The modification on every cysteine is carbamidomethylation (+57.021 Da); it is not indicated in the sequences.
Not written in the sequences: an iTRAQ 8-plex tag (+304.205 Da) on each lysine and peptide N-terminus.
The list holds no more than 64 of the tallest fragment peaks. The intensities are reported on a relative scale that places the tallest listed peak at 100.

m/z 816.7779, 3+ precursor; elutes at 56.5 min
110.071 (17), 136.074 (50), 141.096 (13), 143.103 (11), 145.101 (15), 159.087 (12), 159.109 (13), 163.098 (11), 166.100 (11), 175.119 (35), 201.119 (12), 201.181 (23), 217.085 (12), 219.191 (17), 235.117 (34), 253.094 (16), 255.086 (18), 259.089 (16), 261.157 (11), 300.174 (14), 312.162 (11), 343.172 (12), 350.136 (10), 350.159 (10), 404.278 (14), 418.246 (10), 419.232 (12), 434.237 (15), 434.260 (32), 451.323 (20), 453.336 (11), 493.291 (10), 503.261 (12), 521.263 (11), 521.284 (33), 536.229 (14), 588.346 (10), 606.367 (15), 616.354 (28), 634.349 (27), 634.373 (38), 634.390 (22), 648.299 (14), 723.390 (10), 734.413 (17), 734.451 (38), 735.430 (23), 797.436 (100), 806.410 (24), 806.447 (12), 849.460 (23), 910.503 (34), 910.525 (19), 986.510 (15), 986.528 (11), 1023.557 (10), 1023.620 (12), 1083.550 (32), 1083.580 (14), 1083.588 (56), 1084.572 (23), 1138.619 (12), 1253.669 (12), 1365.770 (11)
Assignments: 110.071 is immonium H; 136.074 is immonium Y; 175.119 is y1; 418.246 is y3-NH3; 434.260 is b1; 493.291 is a2; 521.284 is b2; 536.229 is int(PHDW); 606.367 is a3; 616.354 is b3-H2O; 634.373 is b3; 797.436 is b4; 849.460 is y6; 910.525 is b5; 986.528 is y7; 1023.620 is b6; 1083.580 is y8; 1138.619 is b7; 1365.770 is b9
Interpretation: ESIYLLDNIPHDWLFLR
Confidence: high
Elemental formula: C109[13C]7H174N27[15N]O30
Calculated monoisotopic mass: 2447.3156 Da
Precursor mass error: -1.5 ppm
Intensity explained: 39%
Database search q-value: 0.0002
Order not fixed by the main ion series: N8-I9, D12-L16

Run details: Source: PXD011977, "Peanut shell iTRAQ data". The biological source of the sample is Arachis hypogaea. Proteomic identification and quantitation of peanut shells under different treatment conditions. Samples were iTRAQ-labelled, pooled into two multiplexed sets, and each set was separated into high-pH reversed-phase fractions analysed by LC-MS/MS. Sample details: run type: fraction series; material: shell; extract: high-pH reversed-phase peptide fraction; itraq channels: mixed treatment conditions. The digest was prepared with trypsin. The mass spectrometer was TripleTOF 5600.